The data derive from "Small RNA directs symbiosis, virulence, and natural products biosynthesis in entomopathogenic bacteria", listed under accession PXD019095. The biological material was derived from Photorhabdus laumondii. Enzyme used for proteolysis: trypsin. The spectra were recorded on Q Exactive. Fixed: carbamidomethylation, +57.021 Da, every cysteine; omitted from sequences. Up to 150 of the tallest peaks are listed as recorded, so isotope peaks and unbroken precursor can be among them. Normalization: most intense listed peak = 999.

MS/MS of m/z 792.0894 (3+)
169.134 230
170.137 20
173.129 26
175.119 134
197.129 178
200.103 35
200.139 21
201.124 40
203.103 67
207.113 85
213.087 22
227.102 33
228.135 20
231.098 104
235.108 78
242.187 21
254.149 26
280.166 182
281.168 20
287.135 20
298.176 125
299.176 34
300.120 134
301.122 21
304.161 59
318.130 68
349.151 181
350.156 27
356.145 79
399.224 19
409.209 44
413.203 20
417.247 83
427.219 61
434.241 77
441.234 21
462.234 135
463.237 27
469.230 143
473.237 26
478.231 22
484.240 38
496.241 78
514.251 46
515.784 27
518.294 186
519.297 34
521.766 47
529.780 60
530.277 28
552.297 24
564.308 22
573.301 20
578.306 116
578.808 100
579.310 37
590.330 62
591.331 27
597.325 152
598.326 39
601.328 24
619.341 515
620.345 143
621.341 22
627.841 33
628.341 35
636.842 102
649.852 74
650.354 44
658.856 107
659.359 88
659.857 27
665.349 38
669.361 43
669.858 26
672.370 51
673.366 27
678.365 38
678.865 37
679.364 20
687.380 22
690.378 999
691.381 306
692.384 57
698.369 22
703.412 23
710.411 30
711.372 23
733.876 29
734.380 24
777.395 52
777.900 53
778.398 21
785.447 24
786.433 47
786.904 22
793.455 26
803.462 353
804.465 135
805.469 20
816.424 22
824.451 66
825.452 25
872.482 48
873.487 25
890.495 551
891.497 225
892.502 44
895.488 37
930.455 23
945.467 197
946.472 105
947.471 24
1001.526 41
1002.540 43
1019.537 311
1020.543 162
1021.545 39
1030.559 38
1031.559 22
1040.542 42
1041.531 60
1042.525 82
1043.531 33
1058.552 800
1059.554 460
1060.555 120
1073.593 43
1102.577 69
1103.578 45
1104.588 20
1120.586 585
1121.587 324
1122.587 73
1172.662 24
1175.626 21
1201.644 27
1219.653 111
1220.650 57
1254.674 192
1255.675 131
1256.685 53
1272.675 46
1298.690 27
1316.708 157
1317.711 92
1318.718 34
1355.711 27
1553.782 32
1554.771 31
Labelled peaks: 169.134 int PV-CO, 170.137 int PV-CO+i, 173.129 int VT-CO, 175.119 y(1), 197.129 int PV, 200.139 int NL-CO, 201.124 int VT, 203.103 int TT, 207.113 a(2), 213.087 int TE-H2O, 227.102 int PE, 228.135 int NL, 231.098 int TE, 235.108 b(2), 242.187 int LK, 280.166 int PVT-H2O, 281.168 int PVT-H2O+i, 287.135 y(2)-NH3, 298.176 int PVT, 299.176 int ANL, 300.120 int TES-H2O, 301.122 int TES-H2O+i, 304.161 y(2), 318.130 int TES, 349.151 b(3), 350.156 b(3)+i, 356.145 int PEE, 417.247 y(3), 427.219 int PVTE, 434.241 a(4), 462.234 b(4), 463.237 b(4)+i, 469.230 int PEEL, 473.237 b(8)(2+), 484.240 int KPEE, 514.251 int PVTES, 518.294 y(4), 519.297 y(4)+i, 529.780 b(9)(2+), 530.277 b(9)(2+)+i, 573.301 b(5)-NH3, 578.306 b(10)(2+), 578.808 b(10)(2+)+i, 579.310 b(10)(2+)+2i, 590.330 b(5), 591.331 b(5)+i, 601.328 y(5)-H2O, 619.341 y(5), 620.345 y(5)+i, 621.341 y(5)+2i, 627.841 b(11)(2+), 628.341 b(11)(2+)+i, 649.852 y(12)-H2O(2+), 650.354 y(12)-H2O(2+)+i, 658.856 y(12)(2+), 659.359 y(12)(2+)+i, 659.857 y(12)(2+)+2i, 665.349 int PEELPV, 672.370 y(6)-H2O, 673.366 y(6)-H2O+i, 678.365 b(12)(2+), 678.865 b(12)(2+)+i, 679.364 b(12)(2+)+2i, 687.380 b(6), 690.378 y(6), 691.381 y(6)+i, 692.384 y(6)+2i, 733.876 b(13)-H2O(2+), 734.380 b(13)-H2O(2+)+i, 777.395 b(14)-H2O(2+), 777.900 b(14)-H2O(2+)+i, 778.398 b(14)-H2O(2+)+2i, 785.447 y(7)-H2O, 803.462 y(7), 804.465 y(7)+i, 805.469 y(7)+2i, 816.424 b(7), 872.482 y(8)-H2O, 873.487 y(8)-H2O+i, 890.495 y(8), 891.497 y(8)+i, 892.502 y(8)+2i, 945.467 b(8), 946.472 b(8)+i, 947.471 b(8)+2i, 1001.526 y(9)-H2O, 1002.540 y(9)-H2O+i, 1019.537 y(9), 1020.543 y(9)+i, 1021.545 y(9)+2i, 1030.559 a(9), 1031.559 a(9)+i, 1040.542 b(9)-H2O, 1041.531 b(9)-NH3, 1058.552 b(9), 1059.554 b(9)+i, 1060.555 b(9)+2i, 1102.577 y(10)-H2O, 1103.578 y(10)-H2O+i, 1104.588 y(10)-H2O+2i, 1120.586 y(10), 1121.587 y(10)+i, 1122.587 y(10)+2i, 1201.644 y(11)-H2O, 1219.653 y(11), 1220.650 y(11)+i, 1254.674 b(11), 1255.675 b(11)+i, 1256.685 b(11)+2i, 1298.690 y(12)-H2O, 1316.708 y(12), 1317.711 y(12)+i, 1318.718 y(12)+2i, 1355.711 b(12), 1553.782 b(14)-H2O, 1554.771 b(14)-H2O+i
Interpretation: YANLKPEELPVTESLATTIER
How sure: 0.99
Modifications: none
Chemical formula: C105H172N26O36
Theoretical neutral mass: 2373.2428 Da
Error: +1.5 ppm
Explained intensity: 90%
Bond coverage: 19 of 20
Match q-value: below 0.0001
Protein: 2,3-bisphosphoglycerate-dependent phosphoglycerate mutase (gpmA, Q7N6S0)
Residues the ladder does not order: Y1-A2